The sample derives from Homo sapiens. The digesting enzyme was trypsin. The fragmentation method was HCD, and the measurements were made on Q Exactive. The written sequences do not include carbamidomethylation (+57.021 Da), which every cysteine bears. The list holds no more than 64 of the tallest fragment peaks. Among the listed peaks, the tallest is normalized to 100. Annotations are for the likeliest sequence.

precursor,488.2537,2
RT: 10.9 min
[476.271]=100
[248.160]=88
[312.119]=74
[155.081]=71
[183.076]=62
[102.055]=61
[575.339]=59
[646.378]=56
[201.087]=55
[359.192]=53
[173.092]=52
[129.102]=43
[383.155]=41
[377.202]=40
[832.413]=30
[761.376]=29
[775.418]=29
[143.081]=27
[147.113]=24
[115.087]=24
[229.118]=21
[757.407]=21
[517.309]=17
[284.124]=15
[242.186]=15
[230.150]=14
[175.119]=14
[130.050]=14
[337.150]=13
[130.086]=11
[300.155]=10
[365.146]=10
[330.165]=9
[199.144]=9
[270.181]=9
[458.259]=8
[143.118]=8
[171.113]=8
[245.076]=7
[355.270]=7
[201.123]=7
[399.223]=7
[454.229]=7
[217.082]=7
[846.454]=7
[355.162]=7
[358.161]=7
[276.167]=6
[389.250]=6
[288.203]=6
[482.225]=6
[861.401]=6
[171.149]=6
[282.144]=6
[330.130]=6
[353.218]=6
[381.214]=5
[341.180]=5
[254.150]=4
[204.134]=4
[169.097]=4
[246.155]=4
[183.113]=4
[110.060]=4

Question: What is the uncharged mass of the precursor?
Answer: With 1.00728 as the proton mass, (m/z − 1.00728) × 2 = 974.493 Da.

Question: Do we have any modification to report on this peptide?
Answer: No, nothing to report.

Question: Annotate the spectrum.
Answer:
102.055 a1
129.102 y1-H2O
130.086 y1-NH3
143.118 int AV-CO
147.113 y1
171.113 int AV
171.149 int VV-CO
173.092 a2
183.076 b2-H2O
199.144 int VV
201.087 b2
201.123 int VE-CO
229.118 int VE
230.150 y2-H2O
248.160 y2
270.181 int AVV
282.144 int EAV-H2O
300.155 int EAV
312.119 b3-H2O
330.130 b3
330.165 int VET
359.192 y3-H2O
377.202 y3
383.155 b4-H2O
399.223 int EAVV
458.259 y4-H2O
476.271 y4
482.225 b5-H2O
575.339 y5
646.378 y6
757.407 y7-H2O
775.418 y7
846.454 y8

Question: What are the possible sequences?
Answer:
1) EAEAVVETK (99%)

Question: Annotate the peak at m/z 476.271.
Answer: The identity of the m/z 476.271 peak is y4: the last 4 residues (VETK), charge 1+.

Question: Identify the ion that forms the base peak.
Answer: The peak at m/z 476.271 is the ion y4, which here means the last 4 residues (VETK), charge 1+.